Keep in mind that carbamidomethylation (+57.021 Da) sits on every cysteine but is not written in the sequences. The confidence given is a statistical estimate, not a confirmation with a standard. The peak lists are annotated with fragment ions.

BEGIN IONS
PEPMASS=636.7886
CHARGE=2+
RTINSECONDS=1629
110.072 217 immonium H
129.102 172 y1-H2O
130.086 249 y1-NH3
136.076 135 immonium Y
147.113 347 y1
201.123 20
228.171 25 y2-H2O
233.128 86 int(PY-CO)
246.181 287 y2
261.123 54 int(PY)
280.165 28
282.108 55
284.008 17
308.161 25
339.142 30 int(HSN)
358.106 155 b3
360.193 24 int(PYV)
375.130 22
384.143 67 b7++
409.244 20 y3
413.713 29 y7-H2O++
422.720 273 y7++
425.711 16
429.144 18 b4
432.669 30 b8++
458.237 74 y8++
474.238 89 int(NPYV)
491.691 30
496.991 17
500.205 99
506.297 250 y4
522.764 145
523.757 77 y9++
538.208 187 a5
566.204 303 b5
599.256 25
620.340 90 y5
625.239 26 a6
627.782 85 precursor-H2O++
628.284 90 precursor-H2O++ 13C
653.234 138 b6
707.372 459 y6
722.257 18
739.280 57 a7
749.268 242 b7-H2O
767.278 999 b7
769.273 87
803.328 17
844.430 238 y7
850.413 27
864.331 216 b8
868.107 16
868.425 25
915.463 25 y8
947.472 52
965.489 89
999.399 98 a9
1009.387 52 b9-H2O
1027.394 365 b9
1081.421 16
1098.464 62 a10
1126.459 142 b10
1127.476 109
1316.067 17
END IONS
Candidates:
  (-17.03)-QDMAHSNPYVK, very strong, 99%
Modified residues: cyclisation to pyroglutamate on the N-terminus
Formula: C55H81N15O18S
Share of listed intensity explained: 87%
Backbone bonds with an ion: 9 of 10
Observed mass: 1271.563 Da

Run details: The sample analysed here came from Homo sapiens. Protein digestion was performed with trypsin. Tandem mass spectra were obtained by HCD.